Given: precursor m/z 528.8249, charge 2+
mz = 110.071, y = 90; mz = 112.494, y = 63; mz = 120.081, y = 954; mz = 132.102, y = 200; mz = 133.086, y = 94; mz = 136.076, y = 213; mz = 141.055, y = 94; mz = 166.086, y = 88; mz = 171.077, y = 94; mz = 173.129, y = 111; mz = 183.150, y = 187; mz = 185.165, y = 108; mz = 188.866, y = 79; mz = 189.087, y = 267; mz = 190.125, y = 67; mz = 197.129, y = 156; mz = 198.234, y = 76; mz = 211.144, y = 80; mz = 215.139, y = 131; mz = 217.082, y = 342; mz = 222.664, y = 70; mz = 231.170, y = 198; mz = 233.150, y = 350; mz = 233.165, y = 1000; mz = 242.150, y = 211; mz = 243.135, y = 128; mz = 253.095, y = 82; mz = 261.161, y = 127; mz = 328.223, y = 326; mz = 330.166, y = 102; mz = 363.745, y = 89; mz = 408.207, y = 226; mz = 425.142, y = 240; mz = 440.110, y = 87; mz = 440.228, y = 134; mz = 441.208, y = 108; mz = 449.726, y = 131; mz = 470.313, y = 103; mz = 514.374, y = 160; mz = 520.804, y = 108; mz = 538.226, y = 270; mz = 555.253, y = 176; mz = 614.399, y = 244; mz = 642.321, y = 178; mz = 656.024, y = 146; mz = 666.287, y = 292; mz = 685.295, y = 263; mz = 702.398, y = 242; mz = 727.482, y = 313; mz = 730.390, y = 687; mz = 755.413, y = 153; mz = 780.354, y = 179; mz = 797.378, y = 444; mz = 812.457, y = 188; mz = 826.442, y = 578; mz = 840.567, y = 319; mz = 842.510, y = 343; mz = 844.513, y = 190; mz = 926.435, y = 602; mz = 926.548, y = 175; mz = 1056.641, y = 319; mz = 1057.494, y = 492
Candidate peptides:
1. SEIIVRNLL	good, 90%
PTMs: none | Calculated monoisotopic mass: 1055.6339 Da | Error: +1.3 ppm | Share of listed intensity explained: 16% | Cleavages seen: 5 of 8 | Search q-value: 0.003 | Species: Homo sapiens | Order taken from the database: S1-E2, V5-N7
Ion assignments: {"y1": 132.102, "y5": 614.399, "y6": 727.482, "y7": 840.567, "b2": 217.082, "b3": 330.166, "b7": 812.457, "a2": 189.087, "precursor": 1056.641}

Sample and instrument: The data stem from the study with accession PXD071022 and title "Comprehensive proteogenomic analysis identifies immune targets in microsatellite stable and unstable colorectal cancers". Organism: Homo sapiens. The sample: material: primary tumor tissue (colon); clinical group: colorectal adenocarcinoma; extract: HLA class I peptides (W6/32 immunoprecipitation). Protease digestion: not performed. The measurements were made on Orbitrap Ascend.